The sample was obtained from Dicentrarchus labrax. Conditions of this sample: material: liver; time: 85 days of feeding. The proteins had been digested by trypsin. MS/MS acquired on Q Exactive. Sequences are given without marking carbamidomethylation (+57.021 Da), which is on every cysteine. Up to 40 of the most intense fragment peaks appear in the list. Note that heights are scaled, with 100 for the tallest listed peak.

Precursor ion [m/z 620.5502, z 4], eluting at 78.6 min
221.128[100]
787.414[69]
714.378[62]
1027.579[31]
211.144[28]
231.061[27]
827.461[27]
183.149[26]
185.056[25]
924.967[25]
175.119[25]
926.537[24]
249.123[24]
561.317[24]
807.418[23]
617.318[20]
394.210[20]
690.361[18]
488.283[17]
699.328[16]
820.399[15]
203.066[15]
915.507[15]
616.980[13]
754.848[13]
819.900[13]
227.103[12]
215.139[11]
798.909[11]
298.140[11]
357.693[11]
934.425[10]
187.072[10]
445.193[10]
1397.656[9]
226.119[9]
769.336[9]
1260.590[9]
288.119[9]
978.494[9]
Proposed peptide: DDITGEPLIQHDDDKPEALMAR
Assignment confidence: 99%
Mods: none | Calculated mass: 2478.1697 Da | Error: +0.8 ppm | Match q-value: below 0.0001 | Source protein: GTP:AMP phosphotransferase AK3, mitochondrial (AK3, A0A8C4IMU6) | Protein positions: 148-169 | Protein's organism: Dicentrarchus labrax | Observed mass: 2478.172 Da | Stretches of unproven order: I3-T4, G5-E6, P7-L8, I9-Q10, A18-A21
Explained peaks:
175.119  y1
561.317  y5
690.361  y6
787.414  y7
394.210  y7^2+
915.507  y8
1260.590  y11
1397.656  y12
699.328  y12^2+
819.900  y14^2+
924.967  y16^2+
616.980  y16^3+
231.061  b2
445.193  b4
754.848  y13-17^2+
203.066  a2
288.119  int. TGE
298.140  int. PEA
617.318  y16^3+ iso1
820.399  y14^2+ iso1